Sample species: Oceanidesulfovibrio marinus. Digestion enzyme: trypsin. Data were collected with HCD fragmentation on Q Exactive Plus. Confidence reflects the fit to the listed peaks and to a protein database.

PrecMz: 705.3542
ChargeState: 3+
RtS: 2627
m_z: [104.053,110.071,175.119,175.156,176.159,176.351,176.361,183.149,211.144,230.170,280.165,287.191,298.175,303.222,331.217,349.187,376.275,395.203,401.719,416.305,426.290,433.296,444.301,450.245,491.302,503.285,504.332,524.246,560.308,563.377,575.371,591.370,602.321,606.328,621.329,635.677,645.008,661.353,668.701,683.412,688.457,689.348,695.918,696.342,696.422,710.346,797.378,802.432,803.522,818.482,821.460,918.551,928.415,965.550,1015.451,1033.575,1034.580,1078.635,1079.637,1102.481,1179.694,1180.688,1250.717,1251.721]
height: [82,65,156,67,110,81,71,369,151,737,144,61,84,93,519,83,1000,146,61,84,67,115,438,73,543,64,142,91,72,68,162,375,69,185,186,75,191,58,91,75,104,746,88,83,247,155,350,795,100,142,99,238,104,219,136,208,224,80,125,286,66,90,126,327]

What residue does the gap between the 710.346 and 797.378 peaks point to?
The match is serine (S): gap 87.032, residue mass 87.032.

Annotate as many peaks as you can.
- 175.119: y(1)
- 395.203: y(3)
- 524.246: y(4)
- 710.346: y(6)
- 797.378: y(7)
- 928.415: y(8)
- 1015.451: y(9)
- 1102.481: y(10)
- 503.285: b(3)
- 560.308: b(4)
- 689.348: b(5)
- 802.432: b(6)
- 661.353: a(5)
- 280.165: internal PIS-18
- 298.175: internal PIS
- 104.053: immonium M
- 230.170: whole tag

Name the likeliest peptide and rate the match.
(tmt)-MAAGELPISSMSSVEYGR
P(correct): 99%
Further peaks fit a co-eluting peptide: (tmt)-TIFIVDDK(tmt)/2 at m/z 704.93, with y(1) 376.275, b(2) 444.301, y(2) 491.302, b(3) 591.370, y(3) 606.328, b(5) 803.522, y(5) 818.482, b(6) 918.551, y(6) 965.550, b(7) 1033.575, y(7) 1078.635